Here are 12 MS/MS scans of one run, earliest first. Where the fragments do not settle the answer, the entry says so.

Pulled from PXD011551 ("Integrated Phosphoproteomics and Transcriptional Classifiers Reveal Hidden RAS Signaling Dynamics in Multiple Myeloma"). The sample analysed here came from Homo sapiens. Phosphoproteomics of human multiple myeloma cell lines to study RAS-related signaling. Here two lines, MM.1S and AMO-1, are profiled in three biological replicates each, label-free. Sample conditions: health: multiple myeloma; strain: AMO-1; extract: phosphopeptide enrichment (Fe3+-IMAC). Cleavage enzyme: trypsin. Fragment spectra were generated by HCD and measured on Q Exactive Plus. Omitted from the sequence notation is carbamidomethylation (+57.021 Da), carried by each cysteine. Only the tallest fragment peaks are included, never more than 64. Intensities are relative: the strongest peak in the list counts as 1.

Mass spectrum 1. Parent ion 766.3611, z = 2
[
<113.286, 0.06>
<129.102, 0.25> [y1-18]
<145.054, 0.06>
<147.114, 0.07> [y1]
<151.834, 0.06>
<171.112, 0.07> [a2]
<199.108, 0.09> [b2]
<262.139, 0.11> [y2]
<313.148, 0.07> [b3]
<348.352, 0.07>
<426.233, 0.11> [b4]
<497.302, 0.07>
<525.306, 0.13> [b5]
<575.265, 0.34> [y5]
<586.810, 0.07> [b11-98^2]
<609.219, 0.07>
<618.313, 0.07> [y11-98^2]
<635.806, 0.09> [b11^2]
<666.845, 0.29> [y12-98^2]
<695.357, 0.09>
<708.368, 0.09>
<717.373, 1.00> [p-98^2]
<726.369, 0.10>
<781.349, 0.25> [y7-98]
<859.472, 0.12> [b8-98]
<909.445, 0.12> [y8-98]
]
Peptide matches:
1) TPNLVKHS[Phospho]PSEDK (0.98)
Theoretical neutral mass: 1530.7079 Da | Explained intensity: 83% | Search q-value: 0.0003 | Taxon: Homo sapiens

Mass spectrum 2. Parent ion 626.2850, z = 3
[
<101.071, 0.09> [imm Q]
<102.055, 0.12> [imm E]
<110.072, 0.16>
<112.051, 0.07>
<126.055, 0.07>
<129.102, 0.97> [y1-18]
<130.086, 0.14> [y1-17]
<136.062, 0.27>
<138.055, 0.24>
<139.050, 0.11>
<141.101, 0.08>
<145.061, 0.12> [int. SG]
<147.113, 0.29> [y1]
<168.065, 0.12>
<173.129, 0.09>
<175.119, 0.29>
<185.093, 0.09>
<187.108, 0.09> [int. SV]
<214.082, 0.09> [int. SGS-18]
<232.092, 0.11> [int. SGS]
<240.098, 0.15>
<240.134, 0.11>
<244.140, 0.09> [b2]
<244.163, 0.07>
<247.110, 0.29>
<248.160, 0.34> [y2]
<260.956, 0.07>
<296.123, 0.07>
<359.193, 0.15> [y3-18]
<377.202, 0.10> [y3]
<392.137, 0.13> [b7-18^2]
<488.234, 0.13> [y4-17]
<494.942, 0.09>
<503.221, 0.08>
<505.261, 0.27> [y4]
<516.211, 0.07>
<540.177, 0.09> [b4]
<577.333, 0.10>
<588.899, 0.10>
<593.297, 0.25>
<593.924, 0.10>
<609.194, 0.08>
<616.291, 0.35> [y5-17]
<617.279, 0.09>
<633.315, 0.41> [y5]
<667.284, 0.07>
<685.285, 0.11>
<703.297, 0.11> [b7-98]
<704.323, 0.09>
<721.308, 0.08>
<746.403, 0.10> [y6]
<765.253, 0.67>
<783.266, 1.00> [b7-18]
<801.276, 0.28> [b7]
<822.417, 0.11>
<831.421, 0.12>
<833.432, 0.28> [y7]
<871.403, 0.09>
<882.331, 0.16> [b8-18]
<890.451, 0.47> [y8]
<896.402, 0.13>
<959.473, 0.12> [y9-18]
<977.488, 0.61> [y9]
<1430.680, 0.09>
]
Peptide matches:
1) RST[Phospho]DSSSVSGSLQQETK (0.55)
2) RS[Phospho]TDSSSVSGSLQQETK (0.15)
3) RSTDS[Phospho]SSVSGSLQQETK (0.15)
Localization is not certain.
Taxon: Homo sapiens

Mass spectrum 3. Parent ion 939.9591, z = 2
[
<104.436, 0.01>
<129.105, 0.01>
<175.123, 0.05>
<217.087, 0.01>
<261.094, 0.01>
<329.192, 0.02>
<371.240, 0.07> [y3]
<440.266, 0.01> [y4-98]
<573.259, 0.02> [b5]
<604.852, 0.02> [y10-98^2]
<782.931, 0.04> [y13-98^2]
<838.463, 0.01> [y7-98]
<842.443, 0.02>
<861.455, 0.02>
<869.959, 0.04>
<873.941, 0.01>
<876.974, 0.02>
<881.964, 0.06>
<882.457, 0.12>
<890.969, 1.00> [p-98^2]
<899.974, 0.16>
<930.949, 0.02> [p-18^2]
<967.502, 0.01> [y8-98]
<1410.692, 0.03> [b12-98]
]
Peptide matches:
1) SELNEIKENQRS[Phospho]PVR (0.90)
Theoretical neutral mass: 1877.8997 Da | Explained intensity: 69% | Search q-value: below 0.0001 | Taxon: Homo sapiens

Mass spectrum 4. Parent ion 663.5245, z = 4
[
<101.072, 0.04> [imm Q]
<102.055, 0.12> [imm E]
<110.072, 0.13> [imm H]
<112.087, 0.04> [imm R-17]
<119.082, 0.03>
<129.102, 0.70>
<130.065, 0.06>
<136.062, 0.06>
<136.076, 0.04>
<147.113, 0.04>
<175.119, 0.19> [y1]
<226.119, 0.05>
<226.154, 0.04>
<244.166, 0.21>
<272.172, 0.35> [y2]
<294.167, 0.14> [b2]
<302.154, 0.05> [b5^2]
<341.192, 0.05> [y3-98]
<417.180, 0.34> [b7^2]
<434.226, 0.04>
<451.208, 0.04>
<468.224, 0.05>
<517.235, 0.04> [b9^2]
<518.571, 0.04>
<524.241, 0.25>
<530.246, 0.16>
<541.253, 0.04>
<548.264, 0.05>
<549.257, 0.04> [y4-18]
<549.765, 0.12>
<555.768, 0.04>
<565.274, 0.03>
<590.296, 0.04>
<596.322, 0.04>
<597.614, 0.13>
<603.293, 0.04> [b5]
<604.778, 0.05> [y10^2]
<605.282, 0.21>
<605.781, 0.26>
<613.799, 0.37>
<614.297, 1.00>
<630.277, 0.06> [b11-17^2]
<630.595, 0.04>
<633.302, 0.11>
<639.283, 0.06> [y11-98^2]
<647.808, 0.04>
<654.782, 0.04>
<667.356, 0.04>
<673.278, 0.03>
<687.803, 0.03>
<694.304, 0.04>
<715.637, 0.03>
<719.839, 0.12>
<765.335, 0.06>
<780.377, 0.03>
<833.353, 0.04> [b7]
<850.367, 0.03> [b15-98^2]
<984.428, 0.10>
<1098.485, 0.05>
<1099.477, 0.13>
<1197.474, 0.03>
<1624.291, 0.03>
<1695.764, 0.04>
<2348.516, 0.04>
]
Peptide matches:
1) RHPPDDDLSQDS[Phospho]PEQEASKS[Phospho]PR (0.85)
Theoretical neutral mass: 2650.0698 Da | Explained intensity: 26% | Taxon: Homo sapiens

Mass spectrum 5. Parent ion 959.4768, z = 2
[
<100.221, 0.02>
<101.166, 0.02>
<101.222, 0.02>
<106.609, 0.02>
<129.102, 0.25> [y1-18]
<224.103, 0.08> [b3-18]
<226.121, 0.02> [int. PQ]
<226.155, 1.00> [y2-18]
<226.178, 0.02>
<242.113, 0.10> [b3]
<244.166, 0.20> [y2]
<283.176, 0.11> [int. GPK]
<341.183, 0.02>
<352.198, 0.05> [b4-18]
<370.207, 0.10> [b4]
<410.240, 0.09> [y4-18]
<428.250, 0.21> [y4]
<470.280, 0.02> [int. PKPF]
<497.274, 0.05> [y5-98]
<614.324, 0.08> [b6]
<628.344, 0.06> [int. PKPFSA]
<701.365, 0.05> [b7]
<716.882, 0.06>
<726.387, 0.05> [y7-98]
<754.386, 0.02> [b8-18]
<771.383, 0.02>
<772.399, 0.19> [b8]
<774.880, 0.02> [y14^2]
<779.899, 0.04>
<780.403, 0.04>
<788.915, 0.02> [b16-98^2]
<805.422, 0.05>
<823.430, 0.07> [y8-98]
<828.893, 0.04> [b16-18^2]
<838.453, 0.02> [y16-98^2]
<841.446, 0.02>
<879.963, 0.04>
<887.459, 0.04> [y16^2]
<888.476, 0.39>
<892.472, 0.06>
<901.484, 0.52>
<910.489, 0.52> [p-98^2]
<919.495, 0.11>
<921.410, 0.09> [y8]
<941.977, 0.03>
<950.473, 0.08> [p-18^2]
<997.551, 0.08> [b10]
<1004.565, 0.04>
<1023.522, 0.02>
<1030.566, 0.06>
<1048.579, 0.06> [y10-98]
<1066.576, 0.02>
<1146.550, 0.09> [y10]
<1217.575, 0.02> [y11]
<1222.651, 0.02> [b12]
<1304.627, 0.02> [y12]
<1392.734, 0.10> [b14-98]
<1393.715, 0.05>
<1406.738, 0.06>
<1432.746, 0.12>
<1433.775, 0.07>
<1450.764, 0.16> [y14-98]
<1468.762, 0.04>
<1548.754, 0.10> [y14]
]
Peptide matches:
1) SGPKPFSAPKPQTS[Phospho]PSPK (0.95)
Theoretical neutral mass: 1916.9397 Da | Explained intensity: 69% | Taxon: Homo sapiens

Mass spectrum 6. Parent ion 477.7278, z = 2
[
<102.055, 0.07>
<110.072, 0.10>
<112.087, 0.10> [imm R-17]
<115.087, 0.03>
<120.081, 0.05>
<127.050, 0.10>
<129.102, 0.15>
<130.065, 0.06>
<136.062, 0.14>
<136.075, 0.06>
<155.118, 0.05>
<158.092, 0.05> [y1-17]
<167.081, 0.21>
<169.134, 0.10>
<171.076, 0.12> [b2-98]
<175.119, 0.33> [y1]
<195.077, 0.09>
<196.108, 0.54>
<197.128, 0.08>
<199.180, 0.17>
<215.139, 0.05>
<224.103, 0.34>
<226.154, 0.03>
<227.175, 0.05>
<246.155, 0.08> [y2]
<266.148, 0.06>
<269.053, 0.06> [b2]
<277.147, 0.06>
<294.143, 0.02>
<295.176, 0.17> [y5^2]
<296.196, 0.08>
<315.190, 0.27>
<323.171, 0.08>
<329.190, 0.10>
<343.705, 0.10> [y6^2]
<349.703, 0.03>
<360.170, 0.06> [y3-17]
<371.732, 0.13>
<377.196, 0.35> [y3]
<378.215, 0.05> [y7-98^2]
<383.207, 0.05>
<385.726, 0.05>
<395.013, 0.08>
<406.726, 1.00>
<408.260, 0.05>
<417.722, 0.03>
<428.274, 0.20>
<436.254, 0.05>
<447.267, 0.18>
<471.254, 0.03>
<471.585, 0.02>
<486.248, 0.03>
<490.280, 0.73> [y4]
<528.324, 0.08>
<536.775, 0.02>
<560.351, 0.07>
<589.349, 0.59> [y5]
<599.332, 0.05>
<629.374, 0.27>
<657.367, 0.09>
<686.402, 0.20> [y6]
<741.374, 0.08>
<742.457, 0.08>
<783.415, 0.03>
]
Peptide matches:
1) TS[Phospho]PVIMAR (0.98)
Theoretical neutral mass: 953.4406 Da | Explained intensity: 34% | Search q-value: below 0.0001 | Taxon: Homo sapiens

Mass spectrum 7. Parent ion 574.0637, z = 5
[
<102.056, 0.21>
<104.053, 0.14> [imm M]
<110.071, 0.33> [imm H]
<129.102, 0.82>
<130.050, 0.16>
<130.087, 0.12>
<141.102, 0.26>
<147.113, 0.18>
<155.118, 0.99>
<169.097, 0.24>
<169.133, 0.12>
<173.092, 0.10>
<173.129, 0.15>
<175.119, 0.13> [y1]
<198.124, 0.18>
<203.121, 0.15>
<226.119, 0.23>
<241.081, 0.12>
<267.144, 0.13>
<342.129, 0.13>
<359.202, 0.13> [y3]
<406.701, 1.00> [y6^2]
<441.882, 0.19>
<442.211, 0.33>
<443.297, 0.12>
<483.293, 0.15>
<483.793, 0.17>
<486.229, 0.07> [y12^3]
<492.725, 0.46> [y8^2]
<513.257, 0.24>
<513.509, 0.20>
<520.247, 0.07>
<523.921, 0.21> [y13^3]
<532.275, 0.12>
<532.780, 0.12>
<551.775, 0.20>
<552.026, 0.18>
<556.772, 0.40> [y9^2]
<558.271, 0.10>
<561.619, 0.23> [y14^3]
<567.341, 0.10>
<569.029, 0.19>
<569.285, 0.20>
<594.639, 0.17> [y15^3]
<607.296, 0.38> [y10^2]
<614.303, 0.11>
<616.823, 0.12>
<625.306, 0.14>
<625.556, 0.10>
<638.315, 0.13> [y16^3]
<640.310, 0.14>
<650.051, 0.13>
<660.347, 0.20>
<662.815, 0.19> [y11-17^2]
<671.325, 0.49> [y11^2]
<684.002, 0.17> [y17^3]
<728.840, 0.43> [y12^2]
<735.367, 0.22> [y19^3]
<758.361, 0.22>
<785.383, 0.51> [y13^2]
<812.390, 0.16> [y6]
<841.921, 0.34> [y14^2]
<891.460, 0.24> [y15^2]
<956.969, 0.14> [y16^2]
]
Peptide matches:
1) IS[Phospho]SKS[Phospho]PGHMVILDQTKGDHCRPSR (0.50)
2) ISS[Phospho]KS[Phospho]PGHMVILDQTKGDHCRPSR (0.35)
3) IS[Phospho]S[Phospho]KSPGHMVILDQTKGDHCRPSR (0.10)
Localization is not certain.
Taxon: Homo sapiens

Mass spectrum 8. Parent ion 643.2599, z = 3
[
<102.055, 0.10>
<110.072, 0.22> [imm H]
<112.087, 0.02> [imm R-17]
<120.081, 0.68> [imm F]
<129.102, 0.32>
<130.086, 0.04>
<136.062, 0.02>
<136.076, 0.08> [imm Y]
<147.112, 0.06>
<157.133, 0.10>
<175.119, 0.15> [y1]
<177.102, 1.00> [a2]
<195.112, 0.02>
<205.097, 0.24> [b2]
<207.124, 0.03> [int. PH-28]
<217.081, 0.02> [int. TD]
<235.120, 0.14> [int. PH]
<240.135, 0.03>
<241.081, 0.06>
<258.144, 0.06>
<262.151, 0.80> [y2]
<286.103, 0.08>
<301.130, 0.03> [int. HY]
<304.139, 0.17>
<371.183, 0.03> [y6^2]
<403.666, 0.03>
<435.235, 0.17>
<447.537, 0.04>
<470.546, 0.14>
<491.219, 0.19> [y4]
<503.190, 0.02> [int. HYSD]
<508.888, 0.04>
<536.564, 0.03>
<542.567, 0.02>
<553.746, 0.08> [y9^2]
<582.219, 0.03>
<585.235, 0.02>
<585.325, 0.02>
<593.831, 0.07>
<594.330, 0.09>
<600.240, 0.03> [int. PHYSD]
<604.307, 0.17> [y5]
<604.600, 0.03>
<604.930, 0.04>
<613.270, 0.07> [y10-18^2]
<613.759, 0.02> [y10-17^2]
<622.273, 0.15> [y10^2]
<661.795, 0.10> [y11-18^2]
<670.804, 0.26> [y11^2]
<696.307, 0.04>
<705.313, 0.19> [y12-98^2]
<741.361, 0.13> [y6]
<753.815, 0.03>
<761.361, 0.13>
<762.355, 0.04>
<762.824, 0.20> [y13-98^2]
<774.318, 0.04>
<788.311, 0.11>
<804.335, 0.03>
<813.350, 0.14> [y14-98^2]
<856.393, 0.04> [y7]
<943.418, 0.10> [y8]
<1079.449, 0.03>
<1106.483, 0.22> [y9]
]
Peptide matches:
1) GFTDS[Phospho]PHYSDHLNDSR (0.99)
Theoretical neutral mass: 1926.7534 Da | Explained intensity: 71% | Taxon: Homo sapiens

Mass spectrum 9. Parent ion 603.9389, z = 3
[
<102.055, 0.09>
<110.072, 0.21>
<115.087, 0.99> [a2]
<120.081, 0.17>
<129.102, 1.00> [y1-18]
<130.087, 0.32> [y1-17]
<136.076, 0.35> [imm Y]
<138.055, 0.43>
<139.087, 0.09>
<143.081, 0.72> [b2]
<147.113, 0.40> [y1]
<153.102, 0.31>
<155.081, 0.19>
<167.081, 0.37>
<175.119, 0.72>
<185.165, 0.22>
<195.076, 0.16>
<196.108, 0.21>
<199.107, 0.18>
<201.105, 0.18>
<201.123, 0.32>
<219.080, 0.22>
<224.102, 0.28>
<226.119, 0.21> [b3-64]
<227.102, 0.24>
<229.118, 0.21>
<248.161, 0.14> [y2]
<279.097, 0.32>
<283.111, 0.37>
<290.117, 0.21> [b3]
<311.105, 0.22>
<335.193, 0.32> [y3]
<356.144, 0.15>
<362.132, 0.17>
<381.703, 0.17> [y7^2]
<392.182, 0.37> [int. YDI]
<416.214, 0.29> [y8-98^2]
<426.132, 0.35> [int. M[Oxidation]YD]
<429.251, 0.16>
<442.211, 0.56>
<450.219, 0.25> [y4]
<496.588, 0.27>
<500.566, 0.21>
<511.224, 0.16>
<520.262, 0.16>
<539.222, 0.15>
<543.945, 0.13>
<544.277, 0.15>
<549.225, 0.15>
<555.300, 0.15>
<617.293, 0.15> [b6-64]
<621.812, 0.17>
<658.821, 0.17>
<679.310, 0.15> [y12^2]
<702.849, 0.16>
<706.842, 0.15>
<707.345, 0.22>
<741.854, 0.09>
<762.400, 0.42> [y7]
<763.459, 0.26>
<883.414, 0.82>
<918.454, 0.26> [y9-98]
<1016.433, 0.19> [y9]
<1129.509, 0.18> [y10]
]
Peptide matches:
1) AAM[Oxidation]YDIISS[Phospho]PSKDSTK (0.95)
Theoretical neutral mass: 1808.7903 Da | Explained intensity: 42% | Taxon: Homo sapiens

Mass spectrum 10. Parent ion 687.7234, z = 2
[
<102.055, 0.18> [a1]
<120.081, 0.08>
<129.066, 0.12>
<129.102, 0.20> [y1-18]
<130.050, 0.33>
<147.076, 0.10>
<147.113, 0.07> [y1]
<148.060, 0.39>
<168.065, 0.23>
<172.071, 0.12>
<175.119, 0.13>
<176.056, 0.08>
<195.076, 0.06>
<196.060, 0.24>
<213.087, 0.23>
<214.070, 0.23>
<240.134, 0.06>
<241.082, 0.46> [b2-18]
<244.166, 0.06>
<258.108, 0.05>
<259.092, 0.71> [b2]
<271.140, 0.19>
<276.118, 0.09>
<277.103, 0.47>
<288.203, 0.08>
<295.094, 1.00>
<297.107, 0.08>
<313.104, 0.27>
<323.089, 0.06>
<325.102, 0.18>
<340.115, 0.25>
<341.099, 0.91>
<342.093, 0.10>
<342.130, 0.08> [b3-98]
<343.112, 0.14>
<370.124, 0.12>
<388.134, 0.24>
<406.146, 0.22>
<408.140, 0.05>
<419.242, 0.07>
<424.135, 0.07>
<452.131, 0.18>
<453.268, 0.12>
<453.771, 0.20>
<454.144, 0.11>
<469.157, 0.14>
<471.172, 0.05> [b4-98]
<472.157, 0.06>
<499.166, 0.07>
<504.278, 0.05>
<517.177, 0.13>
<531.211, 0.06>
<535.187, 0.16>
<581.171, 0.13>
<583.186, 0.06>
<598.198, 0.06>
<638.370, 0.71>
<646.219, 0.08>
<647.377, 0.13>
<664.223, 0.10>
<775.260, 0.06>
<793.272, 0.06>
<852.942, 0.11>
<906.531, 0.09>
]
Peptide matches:
1) EET[Phospho]EGET[Phospho]EYK (0.55)
2) EETEGET[Phospho]EY[Phospho]K (0.25)
3) EET[Phospho]EGETEY[Phospho]K (0.10)
Localization is not certain.
Taxon: Homo sapiens

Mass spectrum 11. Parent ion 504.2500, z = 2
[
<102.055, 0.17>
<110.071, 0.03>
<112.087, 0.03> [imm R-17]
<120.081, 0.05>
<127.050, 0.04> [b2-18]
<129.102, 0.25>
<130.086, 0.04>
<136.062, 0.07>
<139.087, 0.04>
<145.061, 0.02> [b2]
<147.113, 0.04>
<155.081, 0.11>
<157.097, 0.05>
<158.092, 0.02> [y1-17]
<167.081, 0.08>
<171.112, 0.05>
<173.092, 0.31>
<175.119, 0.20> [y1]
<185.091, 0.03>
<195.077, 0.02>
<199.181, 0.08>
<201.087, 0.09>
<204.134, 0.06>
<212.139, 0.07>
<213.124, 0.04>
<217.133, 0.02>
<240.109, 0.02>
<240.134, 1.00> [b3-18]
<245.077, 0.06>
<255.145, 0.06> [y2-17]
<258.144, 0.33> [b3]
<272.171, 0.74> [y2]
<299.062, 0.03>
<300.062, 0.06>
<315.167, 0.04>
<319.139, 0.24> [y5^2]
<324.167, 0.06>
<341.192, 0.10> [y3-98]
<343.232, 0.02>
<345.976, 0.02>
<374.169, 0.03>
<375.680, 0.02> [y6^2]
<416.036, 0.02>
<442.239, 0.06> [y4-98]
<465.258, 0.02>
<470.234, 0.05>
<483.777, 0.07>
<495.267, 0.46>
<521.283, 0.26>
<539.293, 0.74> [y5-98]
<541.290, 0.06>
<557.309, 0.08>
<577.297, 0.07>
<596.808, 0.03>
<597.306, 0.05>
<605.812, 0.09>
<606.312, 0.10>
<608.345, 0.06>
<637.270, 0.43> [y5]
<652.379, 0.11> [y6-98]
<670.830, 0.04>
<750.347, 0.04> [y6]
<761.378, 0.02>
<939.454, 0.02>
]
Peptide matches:
1) GSLLPTS[Phospho]PR (0.98)
Theoretical neutral mass: 1006.4849 Da | Explained intensity: 54%

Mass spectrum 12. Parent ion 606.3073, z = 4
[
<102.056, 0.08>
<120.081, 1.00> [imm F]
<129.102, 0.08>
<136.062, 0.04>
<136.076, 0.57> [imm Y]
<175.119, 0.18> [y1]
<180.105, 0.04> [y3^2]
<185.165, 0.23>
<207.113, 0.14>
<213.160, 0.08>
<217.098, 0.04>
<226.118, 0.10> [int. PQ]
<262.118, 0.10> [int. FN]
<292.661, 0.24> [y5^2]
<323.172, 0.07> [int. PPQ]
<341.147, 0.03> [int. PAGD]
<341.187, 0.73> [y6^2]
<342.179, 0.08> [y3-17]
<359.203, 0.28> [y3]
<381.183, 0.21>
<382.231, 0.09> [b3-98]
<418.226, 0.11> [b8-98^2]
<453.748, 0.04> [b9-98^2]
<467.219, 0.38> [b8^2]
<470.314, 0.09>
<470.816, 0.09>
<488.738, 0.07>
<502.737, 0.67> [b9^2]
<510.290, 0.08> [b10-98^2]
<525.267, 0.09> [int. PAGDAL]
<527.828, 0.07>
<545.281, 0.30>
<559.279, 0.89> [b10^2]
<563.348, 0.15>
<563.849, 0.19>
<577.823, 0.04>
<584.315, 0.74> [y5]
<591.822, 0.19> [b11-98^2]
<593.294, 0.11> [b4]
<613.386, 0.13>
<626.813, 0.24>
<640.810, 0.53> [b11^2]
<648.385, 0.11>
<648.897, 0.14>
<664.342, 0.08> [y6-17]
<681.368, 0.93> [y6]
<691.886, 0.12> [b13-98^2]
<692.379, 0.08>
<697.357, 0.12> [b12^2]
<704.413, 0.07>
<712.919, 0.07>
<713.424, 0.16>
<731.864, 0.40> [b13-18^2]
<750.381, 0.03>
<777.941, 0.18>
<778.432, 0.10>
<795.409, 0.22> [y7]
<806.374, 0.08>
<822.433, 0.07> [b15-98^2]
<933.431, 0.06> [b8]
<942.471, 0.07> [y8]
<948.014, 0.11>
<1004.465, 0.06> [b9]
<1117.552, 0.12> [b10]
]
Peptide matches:
1) RRS[Phospho]LPAGDALYLSFNPPQPSR (0.99)
Theoretical neutral mass: 2421.1954 Da | Explained intensity: 74% | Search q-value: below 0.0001 | Taxon: Homo sapiens